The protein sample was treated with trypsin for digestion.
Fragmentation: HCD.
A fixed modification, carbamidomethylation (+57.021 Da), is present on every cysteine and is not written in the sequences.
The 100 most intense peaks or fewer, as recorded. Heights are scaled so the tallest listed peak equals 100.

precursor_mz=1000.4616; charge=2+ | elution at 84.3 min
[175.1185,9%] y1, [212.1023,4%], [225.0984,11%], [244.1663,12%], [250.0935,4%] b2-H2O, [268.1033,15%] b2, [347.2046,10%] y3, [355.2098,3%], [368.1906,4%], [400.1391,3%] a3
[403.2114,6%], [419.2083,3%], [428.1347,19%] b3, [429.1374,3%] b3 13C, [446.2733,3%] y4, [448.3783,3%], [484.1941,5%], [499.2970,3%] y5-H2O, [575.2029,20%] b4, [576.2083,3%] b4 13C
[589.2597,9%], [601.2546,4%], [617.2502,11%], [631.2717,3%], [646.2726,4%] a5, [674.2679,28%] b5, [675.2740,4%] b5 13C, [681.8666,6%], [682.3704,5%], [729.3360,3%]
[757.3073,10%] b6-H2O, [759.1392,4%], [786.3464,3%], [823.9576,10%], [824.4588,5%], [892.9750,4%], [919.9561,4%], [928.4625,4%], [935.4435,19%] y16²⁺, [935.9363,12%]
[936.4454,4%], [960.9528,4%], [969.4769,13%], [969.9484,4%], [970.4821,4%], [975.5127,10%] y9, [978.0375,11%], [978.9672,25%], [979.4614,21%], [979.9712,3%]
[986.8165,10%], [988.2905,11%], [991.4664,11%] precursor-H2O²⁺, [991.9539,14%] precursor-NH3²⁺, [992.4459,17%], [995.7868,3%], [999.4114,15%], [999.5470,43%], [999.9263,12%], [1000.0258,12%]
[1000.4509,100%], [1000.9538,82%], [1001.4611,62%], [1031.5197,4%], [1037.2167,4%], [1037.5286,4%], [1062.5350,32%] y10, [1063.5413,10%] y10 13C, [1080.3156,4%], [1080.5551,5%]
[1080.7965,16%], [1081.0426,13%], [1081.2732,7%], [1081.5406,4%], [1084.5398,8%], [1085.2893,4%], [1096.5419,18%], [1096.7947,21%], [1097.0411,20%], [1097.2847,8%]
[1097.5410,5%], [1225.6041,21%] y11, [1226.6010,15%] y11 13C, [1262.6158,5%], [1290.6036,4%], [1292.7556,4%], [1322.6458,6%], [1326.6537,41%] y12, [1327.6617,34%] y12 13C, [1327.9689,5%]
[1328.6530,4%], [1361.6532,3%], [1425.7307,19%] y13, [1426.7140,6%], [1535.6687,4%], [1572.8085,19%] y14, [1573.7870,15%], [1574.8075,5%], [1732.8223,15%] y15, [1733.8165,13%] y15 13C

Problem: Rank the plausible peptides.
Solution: [Carbamyl]-SHCFVTYSTVEEAVATR, very strong, 99%